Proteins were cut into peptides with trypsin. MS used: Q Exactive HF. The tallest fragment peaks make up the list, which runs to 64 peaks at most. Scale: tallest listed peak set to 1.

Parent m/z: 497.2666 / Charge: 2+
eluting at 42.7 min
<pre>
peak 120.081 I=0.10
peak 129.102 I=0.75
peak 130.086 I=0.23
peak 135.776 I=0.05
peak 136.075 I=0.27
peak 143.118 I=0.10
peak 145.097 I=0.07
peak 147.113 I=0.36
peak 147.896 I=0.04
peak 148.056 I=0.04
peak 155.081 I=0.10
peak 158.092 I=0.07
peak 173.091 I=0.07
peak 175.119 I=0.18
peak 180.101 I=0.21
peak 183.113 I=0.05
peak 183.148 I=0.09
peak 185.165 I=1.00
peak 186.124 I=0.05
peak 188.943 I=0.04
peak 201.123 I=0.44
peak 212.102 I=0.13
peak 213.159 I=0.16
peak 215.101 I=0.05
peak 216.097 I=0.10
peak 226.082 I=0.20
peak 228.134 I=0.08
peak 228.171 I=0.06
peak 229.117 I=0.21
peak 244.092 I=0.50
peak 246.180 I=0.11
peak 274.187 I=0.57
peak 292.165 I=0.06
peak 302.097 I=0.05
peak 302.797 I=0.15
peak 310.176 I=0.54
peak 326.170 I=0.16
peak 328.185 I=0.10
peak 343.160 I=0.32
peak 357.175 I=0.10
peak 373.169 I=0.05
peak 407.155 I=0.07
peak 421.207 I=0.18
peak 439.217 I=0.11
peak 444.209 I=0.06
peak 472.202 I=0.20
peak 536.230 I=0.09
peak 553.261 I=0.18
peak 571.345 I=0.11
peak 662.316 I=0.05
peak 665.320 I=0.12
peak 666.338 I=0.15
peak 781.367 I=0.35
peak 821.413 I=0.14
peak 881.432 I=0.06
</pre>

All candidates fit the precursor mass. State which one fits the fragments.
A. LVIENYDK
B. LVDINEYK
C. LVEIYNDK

Candidate B.

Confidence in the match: 99%
Ion assignments: 185.165 -> a2+ | 129.102 -> y1-H2O+ | 310.176 -> y2+ | 147.113 -> y1+ | 781.367 -> y6+ | 343.160 -> DIN internal | 136.075 -> imm Y | 130.086 -> y1-NH3+ | 472.202 -> DINE internal | 553.261 -> y4+ | 421.207 -> y3-H2O+ | 213.159 -> b2+ | 666.338 -> y5+ | 439.217 -> y3+ | 357.175 -> INE internal | 328.185 -> b3+ | 536.230 -> y4-NH3+ | 407.155 -> NEY internal | 292.165 -> y2-H2O+